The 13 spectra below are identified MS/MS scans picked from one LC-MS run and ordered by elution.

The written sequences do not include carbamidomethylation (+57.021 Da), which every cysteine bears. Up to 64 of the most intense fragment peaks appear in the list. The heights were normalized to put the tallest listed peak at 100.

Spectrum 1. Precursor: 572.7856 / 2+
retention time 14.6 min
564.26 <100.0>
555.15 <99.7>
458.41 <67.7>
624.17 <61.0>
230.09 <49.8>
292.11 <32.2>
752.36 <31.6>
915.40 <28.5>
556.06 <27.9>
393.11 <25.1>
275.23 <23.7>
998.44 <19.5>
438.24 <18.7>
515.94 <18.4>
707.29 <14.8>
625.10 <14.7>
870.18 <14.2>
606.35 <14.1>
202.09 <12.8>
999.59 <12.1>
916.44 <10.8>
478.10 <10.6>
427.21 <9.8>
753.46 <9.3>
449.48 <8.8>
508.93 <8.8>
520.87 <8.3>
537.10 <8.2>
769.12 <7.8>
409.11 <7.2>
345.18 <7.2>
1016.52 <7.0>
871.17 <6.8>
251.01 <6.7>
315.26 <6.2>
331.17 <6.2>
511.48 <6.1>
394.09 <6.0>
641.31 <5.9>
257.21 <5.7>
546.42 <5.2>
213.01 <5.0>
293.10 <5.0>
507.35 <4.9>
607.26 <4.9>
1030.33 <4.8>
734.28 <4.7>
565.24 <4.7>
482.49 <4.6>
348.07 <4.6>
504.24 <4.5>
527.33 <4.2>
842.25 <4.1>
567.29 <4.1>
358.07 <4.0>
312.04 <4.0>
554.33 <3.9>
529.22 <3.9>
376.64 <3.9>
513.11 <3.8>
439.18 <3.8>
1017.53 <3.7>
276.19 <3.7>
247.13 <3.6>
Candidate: NDYKGEYKK
P(correct): 0.99
Organism: Bacillus subtilis
Peak labels: 275.23: y2+ | 438.24: y3+ | 567.29: y4+ | 624.17: y5+ | 752.36: y6+ | 376.64: y6++ | 915.40: y7+ | 458.41: y7++ | 515.94: y8++ | 230.09: b2+ | 393.11: b3+ | 707.29: b6+ | 998.44: b8+ | 257.21: y2-H2O+ | 606.35: y5-H2O+ | 213.01: b2-NH3+ | 504.24: b4-NH3+ | 202.09: a2+ | 394.09: b3+ 13C | 439.18: y3+ 13C | 625.10: y5+ 13C | 753.46: y6+ 13C | 916.44: y7+ 13C | 999.59: b8+ 13C

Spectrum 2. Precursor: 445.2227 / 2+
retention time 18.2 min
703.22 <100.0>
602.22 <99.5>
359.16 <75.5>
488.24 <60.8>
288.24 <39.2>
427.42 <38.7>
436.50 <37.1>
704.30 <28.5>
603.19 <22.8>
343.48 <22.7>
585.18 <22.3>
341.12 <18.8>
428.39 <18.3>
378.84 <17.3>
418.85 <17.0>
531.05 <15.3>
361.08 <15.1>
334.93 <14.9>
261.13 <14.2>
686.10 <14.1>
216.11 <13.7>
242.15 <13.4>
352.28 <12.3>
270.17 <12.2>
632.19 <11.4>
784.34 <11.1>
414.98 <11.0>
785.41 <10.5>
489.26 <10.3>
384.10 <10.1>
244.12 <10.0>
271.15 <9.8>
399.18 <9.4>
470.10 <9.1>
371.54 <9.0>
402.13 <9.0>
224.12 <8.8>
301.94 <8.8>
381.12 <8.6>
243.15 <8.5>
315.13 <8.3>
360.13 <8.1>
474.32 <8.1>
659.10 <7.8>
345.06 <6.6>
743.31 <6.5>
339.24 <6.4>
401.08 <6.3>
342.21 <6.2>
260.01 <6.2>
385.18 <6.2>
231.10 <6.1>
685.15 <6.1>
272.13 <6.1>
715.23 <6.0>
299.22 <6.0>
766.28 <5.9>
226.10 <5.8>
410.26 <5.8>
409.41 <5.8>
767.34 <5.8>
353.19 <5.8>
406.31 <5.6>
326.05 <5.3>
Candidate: DATNEAIR
P(correct): 0.99
Organism: Bacillus subtilis
Peak labels: 288.24: y2+ | 359.16: y3+ | 488.24: y4+ | 703.22: y6+ | 352.28: y6++ | 402.13: b4+ | 531.05: b5+ | 715.23: b7+ | 341.12: y3-H2O+ | 384.10: b4-H2O+ | 260.01: a3+ | 270.17: y2-H2O+ or b3-H2O+ | 585.18: b6-NH3+ or y5-NH3+ | 602.22: y5+ or b6+ | 436.50: precursor-H2O++ | 360.13: y3+ 13C | 489.26: y4+ 13C | 704.30: y6+ 13C

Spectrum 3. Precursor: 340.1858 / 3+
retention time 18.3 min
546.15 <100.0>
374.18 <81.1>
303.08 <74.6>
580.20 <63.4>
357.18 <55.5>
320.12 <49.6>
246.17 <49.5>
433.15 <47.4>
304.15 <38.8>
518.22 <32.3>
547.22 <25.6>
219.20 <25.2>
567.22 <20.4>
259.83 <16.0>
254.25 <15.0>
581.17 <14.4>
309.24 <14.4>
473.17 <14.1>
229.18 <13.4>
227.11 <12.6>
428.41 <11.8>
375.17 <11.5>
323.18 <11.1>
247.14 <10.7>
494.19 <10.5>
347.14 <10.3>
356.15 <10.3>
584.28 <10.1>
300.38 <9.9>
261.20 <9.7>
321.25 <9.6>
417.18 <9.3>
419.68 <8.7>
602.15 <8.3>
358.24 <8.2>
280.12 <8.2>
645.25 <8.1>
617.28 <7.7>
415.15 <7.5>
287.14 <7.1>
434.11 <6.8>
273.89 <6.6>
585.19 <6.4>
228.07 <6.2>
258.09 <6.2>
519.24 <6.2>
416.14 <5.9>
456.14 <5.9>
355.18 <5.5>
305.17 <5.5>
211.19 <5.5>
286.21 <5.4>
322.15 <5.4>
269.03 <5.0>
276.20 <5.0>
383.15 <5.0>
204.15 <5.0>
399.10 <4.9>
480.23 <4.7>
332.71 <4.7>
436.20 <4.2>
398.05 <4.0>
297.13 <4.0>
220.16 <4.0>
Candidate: YRPEVQAR
P(correct): 0.99
Organism: Bacillus subtilis
Peak labels: 246.17: y2+ | 374.18: y3+ | 473.17: y4+ | 602.15: y5+ | 428.41: y7++ | 320.12: b2+ | 417.18: b3+ | 546.15: b4+ | 645.25: b5+ | 323.18: b5++ | 356.15: y3-H2O+ | 375.17: y3+ 13C | 547.22: b4+ 13C

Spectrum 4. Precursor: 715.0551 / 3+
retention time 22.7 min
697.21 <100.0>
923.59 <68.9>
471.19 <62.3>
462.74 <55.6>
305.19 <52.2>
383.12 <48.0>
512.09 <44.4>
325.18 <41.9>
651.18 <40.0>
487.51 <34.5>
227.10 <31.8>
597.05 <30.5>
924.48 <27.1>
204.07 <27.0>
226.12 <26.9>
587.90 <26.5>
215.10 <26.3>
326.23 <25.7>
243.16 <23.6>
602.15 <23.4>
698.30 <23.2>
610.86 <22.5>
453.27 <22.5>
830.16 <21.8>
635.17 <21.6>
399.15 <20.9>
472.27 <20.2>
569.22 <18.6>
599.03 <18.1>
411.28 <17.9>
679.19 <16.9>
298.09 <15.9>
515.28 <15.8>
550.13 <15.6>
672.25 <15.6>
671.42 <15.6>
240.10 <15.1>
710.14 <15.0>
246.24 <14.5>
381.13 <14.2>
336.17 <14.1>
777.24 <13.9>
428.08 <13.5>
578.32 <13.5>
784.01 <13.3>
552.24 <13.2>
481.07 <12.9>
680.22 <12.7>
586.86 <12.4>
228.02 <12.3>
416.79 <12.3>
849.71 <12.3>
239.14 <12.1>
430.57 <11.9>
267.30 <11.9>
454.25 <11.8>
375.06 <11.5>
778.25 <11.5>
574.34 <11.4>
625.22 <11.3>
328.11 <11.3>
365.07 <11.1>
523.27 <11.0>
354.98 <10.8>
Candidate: ELEHSGNKPEVPVQKPQVK
P(correct): 0.90
Organism: Bacillus subtilis
Peak labels: 246.24: y2+ | 471.19: y4+ | 923.59: y8+ | 512.09: y9++ | 243.16: b2+ | 610.86: b11++ | 578.32: b5-H2O+ | 215.10: a2+ | 625.22: y11++ or a6+ | 472.27: y4+ 13C | 924.48: y8+ 13C

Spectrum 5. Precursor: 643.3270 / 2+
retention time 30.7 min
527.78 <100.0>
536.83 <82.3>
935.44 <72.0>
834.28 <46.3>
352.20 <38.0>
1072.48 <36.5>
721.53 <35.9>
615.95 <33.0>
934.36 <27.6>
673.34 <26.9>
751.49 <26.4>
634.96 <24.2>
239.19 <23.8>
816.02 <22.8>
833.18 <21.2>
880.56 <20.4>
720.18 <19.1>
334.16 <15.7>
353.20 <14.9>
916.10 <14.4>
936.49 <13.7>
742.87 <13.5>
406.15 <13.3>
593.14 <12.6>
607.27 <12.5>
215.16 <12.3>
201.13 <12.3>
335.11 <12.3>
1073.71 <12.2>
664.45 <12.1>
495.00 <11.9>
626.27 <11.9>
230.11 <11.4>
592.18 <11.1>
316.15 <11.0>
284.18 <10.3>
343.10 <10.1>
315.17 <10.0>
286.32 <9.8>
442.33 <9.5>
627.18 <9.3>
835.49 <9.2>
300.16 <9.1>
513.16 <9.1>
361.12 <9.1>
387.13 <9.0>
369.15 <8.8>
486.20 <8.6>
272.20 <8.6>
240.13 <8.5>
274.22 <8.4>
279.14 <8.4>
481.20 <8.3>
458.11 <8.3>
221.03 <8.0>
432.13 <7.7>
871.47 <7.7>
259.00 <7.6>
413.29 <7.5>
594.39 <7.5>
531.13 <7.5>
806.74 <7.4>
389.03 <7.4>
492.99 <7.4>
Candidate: TIHTLQWACR
P(correct): 0.99
Organism: Bacillus subtilis
Peak labels: 406.15: y3+ | 592.18: y4+ | 720.18: y5+ | 833.18: y6+ | 934.36: y7+ | 215.16: b2+ | 352.20: b3+ | 880.56: b7+ | 389.03: y3-NH3+ | 334.16: b3-H2O+

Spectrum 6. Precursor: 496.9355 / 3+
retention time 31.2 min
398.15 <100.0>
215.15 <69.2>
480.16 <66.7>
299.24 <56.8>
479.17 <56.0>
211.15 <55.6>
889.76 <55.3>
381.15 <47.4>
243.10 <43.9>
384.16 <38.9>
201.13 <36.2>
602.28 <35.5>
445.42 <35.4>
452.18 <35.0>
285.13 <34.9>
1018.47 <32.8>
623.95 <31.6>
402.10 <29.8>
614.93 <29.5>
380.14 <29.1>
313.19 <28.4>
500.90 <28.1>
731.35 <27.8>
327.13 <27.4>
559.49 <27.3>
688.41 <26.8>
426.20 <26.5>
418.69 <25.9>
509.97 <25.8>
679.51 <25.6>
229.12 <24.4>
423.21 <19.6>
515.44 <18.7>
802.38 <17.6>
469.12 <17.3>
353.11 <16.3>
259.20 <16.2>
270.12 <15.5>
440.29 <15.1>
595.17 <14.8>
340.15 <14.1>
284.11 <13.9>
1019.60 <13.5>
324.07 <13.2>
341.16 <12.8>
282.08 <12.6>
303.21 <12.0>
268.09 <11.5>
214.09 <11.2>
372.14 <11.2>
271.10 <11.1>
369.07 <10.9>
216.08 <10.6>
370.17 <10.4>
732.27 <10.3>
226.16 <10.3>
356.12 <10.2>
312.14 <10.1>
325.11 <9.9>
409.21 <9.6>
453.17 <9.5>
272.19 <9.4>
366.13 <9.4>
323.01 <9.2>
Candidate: LEEVESAESIVKR
P(correct): 0.99
Organism: Bacillus subtilis
Peak labels: 303.21: y2+ | 515.44: y4+ | 602.28: y5+ | 731.35: y6+ | 366.13: y6++ | 802.38: y7+ | 445.42: y8++ | 1018.47: y9+ | 509.97: y9++ | 559.49: y10++ | 623.95: y11++ | 688.41: y12++ | 243.10: b2+ | 372.14: b3+ | 380.14: b7++ | 285.13: y2-H2O+ | 384.16: y3-H2O+ | 215.15: a2+ | 402.10: y3+ or y7++ | 732.27: y6+ 13C | 1019.60: y9+ 13C

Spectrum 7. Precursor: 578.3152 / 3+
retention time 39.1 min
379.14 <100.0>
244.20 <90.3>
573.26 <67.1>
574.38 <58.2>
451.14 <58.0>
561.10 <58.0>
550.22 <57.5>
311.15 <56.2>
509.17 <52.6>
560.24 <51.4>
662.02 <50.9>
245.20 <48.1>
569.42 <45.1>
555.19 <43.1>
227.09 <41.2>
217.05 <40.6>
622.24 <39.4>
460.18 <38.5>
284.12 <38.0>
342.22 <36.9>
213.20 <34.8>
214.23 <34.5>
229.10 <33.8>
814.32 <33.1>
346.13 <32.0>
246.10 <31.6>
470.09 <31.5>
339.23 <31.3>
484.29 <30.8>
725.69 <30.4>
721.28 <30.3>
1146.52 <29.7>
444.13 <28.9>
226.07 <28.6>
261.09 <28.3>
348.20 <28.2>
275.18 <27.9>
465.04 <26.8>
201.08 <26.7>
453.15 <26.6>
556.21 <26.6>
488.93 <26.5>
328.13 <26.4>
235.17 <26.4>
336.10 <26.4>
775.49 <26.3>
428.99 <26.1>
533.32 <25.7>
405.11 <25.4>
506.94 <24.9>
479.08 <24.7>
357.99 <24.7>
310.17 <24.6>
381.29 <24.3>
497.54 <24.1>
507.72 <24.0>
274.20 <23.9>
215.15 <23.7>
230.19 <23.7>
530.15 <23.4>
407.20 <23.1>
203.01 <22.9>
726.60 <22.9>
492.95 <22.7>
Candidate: KMPLQTDPTVLYAAGK
P(correct): 0.90
Organism: Bacillus subtilis
Peak labels: 275.18: y3+ | 346.13: y4+ | 509.17: y5+ | 622.24: y6+ | 721.28: y7+ | 460.18: y9++ | 470.09: b4+ | 814.32: b7+ | 506.94: b9++ | 328.13: y4-H2O+ | 453.15: b4-NH3+

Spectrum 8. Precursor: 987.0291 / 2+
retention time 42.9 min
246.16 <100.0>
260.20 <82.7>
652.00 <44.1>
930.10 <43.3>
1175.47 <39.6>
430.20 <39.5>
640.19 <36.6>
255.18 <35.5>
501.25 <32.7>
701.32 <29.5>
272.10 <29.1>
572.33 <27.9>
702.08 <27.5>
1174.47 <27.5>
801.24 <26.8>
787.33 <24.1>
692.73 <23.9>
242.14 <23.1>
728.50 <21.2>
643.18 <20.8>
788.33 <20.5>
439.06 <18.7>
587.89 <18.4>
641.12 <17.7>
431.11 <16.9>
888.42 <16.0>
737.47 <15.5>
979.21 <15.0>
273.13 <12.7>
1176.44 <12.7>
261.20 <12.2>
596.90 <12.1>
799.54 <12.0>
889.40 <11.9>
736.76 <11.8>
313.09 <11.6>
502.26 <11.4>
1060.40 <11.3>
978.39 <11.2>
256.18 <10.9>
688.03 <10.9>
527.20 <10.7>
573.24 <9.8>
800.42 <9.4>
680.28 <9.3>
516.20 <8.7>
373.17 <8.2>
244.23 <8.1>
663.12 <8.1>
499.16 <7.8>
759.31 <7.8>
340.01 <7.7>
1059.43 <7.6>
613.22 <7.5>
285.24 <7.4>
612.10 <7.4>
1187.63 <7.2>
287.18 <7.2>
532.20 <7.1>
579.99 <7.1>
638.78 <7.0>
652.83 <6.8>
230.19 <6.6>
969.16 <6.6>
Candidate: DRPSAIFTGNDQVAAGIIK
P(correct): 0.99
Organism: Bacillus subtilis
Peak labels: 260.20: y2+ | 373.17: y3+ | 430.20: y4+ | 501.25: y5+ | 572.33: y6+ | 799.54: y8+ | 272.10: b2+ | 527.20: b5+ | 640.19: b6+ | 787.33: b7+ | 888.42: b8+ | 1059.43: b10+ | 1174.47: b11+ | 587.89: b11++ | 652.00: b12++ | 701.32: b13++ | 736.76: b14++ | 242.14: y2-H2O+ | 439.06: b4-NH3+ | 499.16: a5+ | 502.26: y5+ 13C | 573.24: y6+ 13C | 641.12: b6+ 13C

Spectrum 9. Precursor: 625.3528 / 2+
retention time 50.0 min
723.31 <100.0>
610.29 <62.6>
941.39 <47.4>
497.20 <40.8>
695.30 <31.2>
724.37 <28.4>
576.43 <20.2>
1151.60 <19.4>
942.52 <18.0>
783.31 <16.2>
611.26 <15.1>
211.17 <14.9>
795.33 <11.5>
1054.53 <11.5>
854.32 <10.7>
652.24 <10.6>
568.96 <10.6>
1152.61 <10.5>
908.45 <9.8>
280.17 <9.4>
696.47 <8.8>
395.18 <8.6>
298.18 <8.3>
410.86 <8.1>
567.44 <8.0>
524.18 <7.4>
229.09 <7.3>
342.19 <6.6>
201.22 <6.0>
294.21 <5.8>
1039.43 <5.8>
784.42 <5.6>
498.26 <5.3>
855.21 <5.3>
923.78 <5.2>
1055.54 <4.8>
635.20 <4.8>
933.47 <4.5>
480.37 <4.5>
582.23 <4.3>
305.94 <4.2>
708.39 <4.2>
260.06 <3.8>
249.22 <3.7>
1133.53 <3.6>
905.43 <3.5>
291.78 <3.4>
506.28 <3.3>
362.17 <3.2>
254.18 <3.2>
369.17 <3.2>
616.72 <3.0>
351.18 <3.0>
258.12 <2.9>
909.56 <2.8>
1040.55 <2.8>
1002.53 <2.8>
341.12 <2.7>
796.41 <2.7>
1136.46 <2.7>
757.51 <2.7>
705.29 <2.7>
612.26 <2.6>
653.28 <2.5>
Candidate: IPMISGYILSR
P(correct): 0.90
Organism: Bacillus subtilis
Peak labels: 708.39: y6+ | 795.33: y7+ | 908.45: y8+ | 1039.43: y9+ | 1136.46: y10+ | 568.96: y10++ | 211.17: b2+ | 342.19: b3+ | 524.18: b5-H2O+ | 796.41: y7+ 13C | 909.56: y8+ 13C | 1040.55: y9+ 13C

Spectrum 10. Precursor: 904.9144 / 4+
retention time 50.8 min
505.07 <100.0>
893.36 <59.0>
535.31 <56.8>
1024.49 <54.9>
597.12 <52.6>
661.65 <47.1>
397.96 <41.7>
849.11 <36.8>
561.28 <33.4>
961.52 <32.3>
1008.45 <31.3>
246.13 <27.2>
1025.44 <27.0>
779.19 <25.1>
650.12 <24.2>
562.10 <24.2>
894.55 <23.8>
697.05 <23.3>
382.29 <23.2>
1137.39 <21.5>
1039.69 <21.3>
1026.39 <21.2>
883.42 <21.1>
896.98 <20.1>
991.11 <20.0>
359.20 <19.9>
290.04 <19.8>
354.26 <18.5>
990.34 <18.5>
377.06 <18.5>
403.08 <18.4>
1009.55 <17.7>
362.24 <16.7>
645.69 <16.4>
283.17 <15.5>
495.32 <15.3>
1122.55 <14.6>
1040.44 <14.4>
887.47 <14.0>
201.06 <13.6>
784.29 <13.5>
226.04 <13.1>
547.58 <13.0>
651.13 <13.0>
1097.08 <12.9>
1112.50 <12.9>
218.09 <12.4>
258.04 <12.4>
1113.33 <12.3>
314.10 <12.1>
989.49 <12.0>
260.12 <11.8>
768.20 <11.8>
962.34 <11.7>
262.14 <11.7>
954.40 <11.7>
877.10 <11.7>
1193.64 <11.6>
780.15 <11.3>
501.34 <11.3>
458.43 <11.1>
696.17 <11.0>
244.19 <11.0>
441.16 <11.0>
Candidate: RAGHTEAAVDLAEACGSPGAGVICEIMNEDGTMAR
P(correct): 0.99
Organism: Bacillus subtilis
Peak labels: 246.13: y2+ | 377.06: y3+ | 535.31: y5+ | 650.12: y6+ | 779.19: y7+ | 893.36: y8+ | 1024.49: y9+ | 1137.39: y10+ | 262.14: b5++ | 362.24: b7++ | 397.96: b8++ | 1008.45: b10+ | 561.28: b11++ | 597.12: b12++ | 661.65: b13++ | 697.05: b14++ | 849.11: b17++ | 1039.69: b22++ | 359.20: y3-H2O+ | 651.13: y6+ 13C | 780.15: y7+ 13C | 894.55: y8+ 13C | 1009.55: b10+ 13C | 1025.44: y9+ 13C

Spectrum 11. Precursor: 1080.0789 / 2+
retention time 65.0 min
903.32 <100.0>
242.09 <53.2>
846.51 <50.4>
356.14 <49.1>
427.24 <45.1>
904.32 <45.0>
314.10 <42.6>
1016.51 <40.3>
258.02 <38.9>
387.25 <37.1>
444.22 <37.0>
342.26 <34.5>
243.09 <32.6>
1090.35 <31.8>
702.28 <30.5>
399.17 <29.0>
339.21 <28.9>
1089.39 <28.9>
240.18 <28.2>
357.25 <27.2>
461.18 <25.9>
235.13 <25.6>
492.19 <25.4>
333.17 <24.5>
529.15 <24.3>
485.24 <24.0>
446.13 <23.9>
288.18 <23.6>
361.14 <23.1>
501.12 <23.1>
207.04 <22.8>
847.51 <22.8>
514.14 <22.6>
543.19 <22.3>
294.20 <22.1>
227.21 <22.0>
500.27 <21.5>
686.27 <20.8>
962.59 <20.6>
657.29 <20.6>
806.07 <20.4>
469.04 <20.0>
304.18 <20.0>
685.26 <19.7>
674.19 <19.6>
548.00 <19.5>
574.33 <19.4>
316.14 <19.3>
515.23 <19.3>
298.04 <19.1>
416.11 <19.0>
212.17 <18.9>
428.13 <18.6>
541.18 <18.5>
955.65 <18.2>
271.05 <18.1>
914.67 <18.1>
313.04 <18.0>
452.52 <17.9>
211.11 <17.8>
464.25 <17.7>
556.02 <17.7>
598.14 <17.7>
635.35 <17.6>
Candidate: LQNAFGAVLGVQDCWLVLR
P(correct): 0.99
Organism: Bacillus subtilis
Peak labels: 288.18: y2+ | 387.25: y3+ | 500.27: y4+ | 686.27: y5+ | 846.51: y6+ | 1089.39: y8+ | 242.09: b2+ | 356.14: b3+ | 427.24: b4+ | 574.33: b5+ | 702.28: b7+ | 339.21: b3-NH3+ | 685.26: b7-NH3+ | 399.17: a4+ | 847.51: y6+ 13C

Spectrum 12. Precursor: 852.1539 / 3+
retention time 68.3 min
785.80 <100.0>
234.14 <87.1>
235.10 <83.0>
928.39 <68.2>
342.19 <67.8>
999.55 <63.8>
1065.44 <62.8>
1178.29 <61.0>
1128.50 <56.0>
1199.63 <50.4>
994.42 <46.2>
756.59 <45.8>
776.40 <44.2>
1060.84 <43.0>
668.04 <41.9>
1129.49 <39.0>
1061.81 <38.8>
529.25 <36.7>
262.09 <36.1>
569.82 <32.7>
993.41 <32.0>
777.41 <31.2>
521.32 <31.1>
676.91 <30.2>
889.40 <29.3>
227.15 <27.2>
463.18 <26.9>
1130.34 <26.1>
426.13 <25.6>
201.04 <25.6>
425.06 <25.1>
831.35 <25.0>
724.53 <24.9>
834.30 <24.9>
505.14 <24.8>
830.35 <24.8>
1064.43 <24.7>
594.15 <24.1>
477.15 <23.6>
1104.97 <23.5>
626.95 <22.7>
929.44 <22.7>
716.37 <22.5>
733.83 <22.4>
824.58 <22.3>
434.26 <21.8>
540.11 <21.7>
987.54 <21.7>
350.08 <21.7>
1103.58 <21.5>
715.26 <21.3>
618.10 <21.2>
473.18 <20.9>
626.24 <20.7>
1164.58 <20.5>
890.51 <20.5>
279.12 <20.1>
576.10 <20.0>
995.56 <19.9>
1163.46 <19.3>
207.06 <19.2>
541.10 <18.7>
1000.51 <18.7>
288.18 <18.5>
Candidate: SIPHFLNRFEPITILSALASVTK
P(correct): 0.98
Organism: Bacillus subtilis
Peak labels: 434.26: y4+ | 505.14: y5+ | 776.40: y8+ | 889.40: y9+ | 1103.58: y11+ | 987.54: y18++ | 1060.84: y19++ | 785.80: y21+++ | 201.04: b2+ | 1104.97: b20++ | 824.58: b14-H2O++ | 890.51: y9+ 13C

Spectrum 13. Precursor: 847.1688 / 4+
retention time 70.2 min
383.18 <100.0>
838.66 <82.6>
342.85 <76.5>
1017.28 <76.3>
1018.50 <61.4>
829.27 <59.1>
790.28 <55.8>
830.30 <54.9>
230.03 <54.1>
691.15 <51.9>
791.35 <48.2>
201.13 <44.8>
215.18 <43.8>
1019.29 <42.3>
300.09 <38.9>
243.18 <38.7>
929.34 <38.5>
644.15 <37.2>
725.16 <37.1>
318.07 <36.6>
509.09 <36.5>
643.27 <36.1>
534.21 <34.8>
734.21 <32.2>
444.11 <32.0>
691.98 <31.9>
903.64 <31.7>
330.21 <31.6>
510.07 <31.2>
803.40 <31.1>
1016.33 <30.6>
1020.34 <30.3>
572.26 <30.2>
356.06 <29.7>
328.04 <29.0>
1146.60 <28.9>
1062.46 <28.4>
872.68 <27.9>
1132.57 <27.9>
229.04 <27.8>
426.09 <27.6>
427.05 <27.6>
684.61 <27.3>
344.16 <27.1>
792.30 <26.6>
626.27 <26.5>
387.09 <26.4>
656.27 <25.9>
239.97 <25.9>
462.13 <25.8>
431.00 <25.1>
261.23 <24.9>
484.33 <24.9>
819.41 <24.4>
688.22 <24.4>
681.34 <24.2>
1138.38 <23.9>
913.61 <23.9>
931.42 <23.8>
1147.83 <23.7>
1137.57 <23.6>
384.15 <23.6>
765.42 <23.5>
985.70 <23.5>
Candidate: NDLTYDEISIVSEHLEELPGIDIVNDWTR
P(correct): 0.90
Organism: Bacillus subtilis
Peak labels: 462.13: y3+ | 691.15: y5+ | 790.28: y6+ | 829.27: y14++ | 1062.46: y18++ | 230.03: b2+ | 444.11: b4+ | 426.09: b4-H2O+ or b7++

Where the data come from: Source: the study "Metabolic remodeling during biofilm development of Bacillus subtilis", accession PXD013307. organism=Bacillus subtilis subsp. subtilis NCIB 3610 = ATCC 6051 = DSM 10. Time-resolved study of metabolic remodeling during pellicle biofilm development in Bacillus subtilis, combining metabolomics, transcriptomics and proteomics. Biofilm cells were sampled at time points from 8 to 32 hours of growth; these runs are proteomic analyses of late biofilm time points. Experimental condition: strain: NCIB 3610; material: pellicle biofilm cells; time: 28 h. Proteins were subjected to digestion with trypsin. Method used for fragmentation: HCD. Low-resolution MS/MS; allow 0.5 m/z on fragment masses.